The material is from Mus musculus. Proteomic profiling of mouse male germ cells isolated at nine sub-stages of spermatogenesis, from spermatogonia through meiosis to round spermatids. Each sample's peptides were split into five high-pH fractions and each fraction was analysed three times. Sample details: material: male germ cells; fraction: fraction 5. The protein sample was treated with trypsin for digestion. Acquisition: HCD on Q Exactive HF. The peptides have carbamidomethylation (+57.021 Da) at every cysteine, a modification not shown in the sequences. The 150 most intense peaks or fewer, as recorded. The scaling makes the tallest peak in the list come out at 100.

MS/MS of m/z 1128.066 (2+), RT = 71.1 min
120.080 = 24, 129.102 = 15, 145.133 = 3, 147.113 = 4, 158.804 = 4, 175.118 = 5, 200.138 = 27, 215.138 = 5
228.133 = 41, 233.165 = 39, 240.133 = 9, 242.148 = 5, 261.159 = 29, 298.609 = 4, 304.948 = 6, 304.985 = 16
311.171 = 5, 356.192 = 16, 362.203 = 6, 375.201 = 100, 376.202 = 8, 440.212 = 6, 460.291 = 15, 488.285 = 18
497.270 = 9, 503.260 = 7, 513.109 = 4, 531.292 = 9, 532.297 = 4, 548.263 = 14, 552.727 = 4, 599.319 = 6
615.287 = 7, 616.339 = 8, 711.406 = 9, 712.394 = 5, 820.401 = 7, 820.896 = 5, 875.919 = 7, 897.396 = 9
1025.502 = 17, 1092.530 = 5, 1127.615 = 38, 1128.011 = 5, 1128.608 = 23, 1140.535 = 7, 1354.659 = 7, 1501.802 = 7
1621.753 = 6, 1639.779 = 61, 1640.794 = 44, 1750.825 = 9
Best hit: FINLQPSTLTDKWYGESQK, probability 0.99
Modified residues: none
Monoisotopic mass: 2254.1270 Da
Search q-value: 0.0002
Source protein: Outer mitochondrial transmembrane helix translocase (Atad1, Q9D5T0)
Protein positions: 154-172
Taxon: Mus musculus
Precursor neutral mass: 2254.117 Da
Residues whose order the peaks leave open: F1-I2, P6-T8, L9-T10, W13-Y14, G15-E16, S17-Q18
Interpreted peaks: {"120.08": "immonium F", "129.10": "y1-H2O+", "147.11": "y1+", "200.14": "internal-IN-CO", "215.14": "internal-TL", "228.13": "internal-IN", "233.17": "a2+", "242.15": "internal-LQ", "261.16": "b2+", "356.19": "internal-NLQ", "362.20": "y3+", "375.20": "b3+", "376.20": "b3+ M+1", "460.29": "a4+", "488.29": "b4+", "548.26": "y5+", "599.32": "b5-NH3+", "616.34": "b5+", "820.40": "y14++", "820.90": "y14++ M+1", "875.92": "y15-NH3++", "897.40": "y7+", "1025.50": "y8+", "1140.54": "y9+", "1354.66": "y11+", "1639.78": "y14+", "1640.79": "y14+ M+1", "1750.83": "y15-NH3+"}